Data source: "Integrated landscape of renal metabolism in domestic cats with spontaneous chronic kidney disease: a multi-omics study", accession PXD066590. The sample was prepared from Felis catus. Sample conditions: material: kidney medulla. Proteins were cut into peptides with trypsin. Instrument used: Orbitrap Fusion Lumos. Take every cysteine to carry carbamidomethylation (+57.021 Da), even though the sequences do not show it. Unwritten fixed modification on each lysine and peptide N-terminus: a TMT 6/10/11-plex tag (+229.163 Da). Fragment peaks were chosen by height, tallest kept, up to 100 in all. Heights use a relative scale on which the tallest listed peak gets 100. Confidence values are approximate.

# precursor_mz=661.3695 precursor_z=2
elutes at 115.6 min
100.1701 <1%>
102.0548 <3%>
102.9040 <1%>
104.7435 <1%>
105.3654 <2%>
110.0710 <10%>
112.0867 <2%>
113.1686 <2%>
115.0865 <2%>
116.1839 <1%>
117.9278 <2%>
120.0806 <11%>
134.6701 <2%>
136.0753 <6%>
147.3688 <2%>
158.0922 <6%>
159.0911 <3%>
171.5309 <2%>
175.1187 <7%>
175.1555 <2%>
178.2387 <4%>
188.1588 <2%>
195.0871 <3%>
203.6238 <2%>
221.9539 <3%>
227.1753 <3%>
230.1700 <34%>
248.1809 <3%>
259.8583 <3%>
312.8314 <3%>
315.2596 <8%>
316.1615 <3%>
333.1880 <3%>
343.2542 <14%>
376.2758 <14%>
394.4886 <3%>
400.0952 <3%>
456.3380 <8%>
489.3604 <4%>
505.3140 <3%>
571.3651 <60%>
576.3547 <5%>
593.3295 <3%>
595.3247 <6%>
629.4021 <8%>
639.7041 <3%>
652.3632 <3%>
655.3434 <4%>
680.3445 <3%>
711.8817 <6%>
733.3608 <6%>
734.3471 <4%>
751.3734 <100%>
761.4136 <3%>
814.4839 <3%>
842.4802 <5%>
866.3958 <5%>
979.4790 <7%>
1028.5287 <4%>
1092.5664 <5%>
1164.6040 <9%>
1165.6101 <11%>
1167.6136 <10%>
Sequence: LLDPSSFTGR
Reliability: secure
Modifications: only the fixed ones; Error: +0.3 ppm; Intensity explained: 62%; Bond coverage: 6 of 9; Protein match: Adenylosuccinate lyase (ADSL, A0ABI8ADP7); Protein positions: 449-458; Species: Felis catus
Interpreted peaks: immonium R-17 (112.0867), immonium F (120.0806), y1-17 (158.0922), y1 (175.1187), intact tag (230.1700), a1 (315.2596), y3-17 (316.1615), y3 (333.1880), b1 (343.2542), b2 (456.3380), b3 (571.3651), precursor-18(2+) (652.3632), y7-18 (733.3608), y7-17 (734.3471), y7 (751.3734), a6 (814.4839), b6 (842.4802), y8 (866.3958), y9 (979.4790)